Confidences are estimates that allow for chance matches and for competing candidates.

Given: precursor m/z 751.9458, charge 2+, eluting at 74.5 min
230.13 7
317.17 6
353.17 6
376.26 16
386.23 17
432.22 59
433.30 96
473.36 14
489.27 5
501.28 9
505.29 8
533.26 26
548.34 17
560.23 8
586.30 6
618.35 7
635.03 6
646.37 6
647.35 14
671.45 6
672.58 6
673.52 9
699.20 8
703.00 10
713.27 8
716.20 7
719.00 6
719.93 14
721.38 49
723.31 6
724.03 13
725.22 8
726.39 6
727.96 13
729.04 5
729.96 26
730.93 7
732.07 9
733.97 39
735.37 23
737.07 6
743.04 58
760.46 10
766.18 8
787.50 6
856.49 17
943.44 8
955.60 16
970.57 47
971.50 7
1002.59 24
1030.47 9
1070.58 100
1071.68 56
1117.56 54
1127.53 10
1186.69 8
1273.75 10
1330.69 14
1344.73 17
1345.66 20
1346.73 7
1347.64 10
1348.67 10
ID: [+229.1629]-SN[+0.9840]TPILVDGK[+229.1629] [firm]
PTMs: a TMT 6/10/11-plex tag on the N-terminus, deamidation on N2 and a TMT 6/10/11-plex tag on K10
Chemical formula: C61[13C]8H117N13[15N]2O21
Precursor mass error: +0.9 ppm
Share of listed intensity explained: 50%
Backbone bonds with an ion: 8 of 9
Source protein: Glucose-6-phosphate isomerase (GPI, P06744)
Location: 107-116
Protein's organism: Homo sapiens
Observed mass: 1501.877 Da
Stretches of unproven order: P4-I5
Peaks accounted for: 317.17 = b1 | 376.26 = y1 | 432.22 = b2 | 433.30 = y2 | 505.29 = a3 | 533.26 = b3 | 548.34 = y3 | 647.35 = y4 | 743.04 = precursor-H2O^2 | 760.46 = y5 | 856.49 = b6 | 955.60 = b7 | 970.57 = y7 | 971.50 = y7 13C | 1070.58 = b8 | 1071.68 = y8 | 1127.53 = b9 | 1186.69 = y9

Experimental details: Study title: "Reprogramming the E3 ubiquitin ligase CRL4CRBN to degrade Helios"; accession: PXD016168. The sample is from Homo sapiens. Experimental condition: run type: fraction series; strain: Jurkat; material: cells; health: T-cell acute lymphoblastic leukemia cell line; time: 4 hours; tmt channels: vehicle (DMSO) x3, ALV1 1 µM, ALV2 1 µM; fraction: 1. Digest: trypsin. Spectra from Orbitrap Fusion Lumos, fragmentation method CID. Fragment masses are of low resolution, good to about 0.5 m/z.